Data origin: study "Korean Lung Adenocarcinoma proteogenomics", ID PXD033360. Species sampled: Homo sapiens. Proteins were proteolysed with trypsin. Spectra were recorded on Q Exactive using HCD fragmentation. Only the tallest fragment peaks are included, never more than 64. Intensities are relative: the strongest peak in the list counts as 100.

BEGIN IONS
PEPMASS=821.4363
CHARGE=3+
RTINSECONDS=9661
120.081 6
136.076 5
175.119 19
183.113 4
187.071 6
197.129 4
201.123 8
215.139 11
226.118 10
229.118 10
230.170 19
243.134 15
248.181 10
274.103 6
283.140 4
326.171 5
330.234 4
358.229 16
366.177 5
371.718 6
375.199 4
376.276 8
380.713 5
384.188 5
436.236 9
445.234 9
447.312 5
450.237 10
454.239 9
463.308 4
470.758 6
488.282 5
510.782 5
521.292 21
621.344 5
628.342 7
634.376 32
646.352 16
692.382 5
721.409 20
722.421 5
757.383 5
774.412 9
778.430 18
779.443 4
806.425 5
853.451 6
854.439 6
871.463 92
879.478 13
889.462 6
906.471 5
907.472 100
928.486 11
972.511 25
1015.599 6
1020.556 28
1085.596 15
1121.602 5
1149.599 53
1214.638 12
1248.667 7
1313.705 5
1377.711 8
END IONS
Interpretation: [+229.1629]-QYLSGELEVELTPQGTLAER (very high, 99%)
Formula: C105[13C]4H177N26[15N]O37 | Monoisotopic mass: 2461.2903 Da | Precursor mass error: -1.3 ppm | Backbone bonds with an ion: 17 of 19 | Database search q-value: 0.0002 | From protein: Succinyl-CoA:3-ketoacid coenzyme A transferase 1, mitochondrial (OXCT1, P55809) | Residues: 125-144 | Measured neutral mass: 2461.287 Da
Annotated peaks:
136.076: immonium Y
175.119: y1
183.113: internal LS-H2O
187.071: internal GE
197.129: internal LT-H2O
201.123: internal LS
215.139: internal LT
226.118: internal PQ
229.118: internal EV
230.170: intact tag
243.134: internal EL
274.103: internal SGE
283.140: internal PQG
330.234: a1
358.229: b1
375.199: y3
384.188: internal TPQG
436.236: y8 2+
488.282: y4
521.292: b2
628.342: y6-H2O
634.376: b3
646.352: y6
721.409: b4
757.383: y7-NH3
774.412: y7
778.430: b5
853.451: y8-H2O
854.439: y8-NH3
871.463: y8
879.478: a6
889.462: b6-H2O
907.472: b6
972.511: y9
1020.556: b7
1085.596: y10
1121.602: a8
1149.599: b8
1214.638: y11
1248.667: b9
1313.705: y12
1377.711: b10